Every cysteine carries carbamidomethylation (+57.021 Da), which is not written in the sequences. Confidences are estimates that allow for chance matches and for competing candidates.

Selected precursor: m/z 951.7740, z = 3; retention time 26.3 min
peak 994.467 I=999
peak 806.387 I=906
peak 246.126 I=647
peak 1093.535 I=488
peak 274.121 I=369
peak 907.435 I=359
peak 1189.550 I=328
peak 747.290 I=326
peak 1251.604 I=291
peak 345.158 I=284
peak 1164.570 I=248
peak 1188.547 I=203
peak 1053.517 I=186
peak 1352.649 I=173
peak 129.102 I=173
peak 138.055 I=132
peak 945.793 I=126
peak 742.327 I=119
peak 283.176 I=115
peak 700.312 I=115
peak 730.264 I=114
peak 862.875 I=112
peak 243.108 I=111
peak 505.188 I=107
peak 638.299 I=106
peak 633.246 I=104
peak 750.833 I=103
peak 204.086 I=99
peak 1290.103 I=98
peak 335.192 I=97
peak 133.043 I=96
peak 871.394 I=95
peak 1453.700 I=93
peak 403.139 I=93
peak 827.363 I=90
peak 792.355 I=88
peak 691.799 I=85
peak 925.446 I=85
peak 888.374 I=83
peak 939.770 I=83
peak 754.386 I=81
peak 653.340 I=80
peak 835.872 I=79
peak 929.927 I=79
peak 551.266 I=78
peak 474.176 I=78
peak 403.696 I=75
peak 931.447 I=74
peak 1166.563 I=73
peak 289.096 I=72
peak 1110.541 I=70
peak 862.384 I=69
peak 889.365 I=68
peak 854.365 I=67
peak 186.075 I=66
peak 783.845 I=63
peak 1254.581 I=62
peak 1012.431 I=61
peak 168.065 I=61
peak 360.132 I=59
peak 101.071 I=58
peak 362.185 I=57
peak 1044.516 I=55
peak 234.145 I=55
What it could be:
1) CIACQNPGKQNQTTSAVSTPASSETSK at M+1 [90%]
Modified residues: only the fixed ones
Theoretical neutral mass: 2851.3076 Da
Bonds covered: 17 of 26
Protein: E3 SUMO-protein ligase RanBP2 (RANBP2, P49792)
Organism: Homo sapiens
Observed mass: 2852.300 Da (M+1 peak)
Ions assigned: imm. Q 101.07; y1-H2O+ 129.10; a1+ 133.04; y2+ 234.15; internal QN 243.11; a2+ 246.13; b2+ 274.12; internal PGK 283.18; internal CQ 289.10; y3+ 335.19; b3+ 345.16; internal ACQ 360.13; internal CQN 403.14; y8++ 403.70; internal ACQN 474.18; b4+ 505.19; y5+ 551.27; b5+ 633.25; y6+ 638.30; internal PGKQNQ 653.34; b12-NH3++ 691.80; b12++ 700.31; b6-NH3+ 730.26; b13-NH3++ 742.33; b6+ 747.29; b13++ 750.83; b14-H2O++ 792.36; y8+ 806.39; b15-H2O++ 835.87; b16-H2O++ 871.39; y9+ 907.44; b17++ 929.93; y10+ 994.47; b9-NH3+ 1012.43; y21-H2O++ 1044.52; y21++ 1053.52; y11+ 1093.54; y22++ 1110.54; y12+ 1164.57; y13+ 1251.60; y24++ 1254.58; y25++ 1290.10; y14+ 1352.65; y15+ 1453.70

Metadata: Organism(s): Homo sapiens. Protein cleavage by trypsin. Acquired with HCD fragmentation.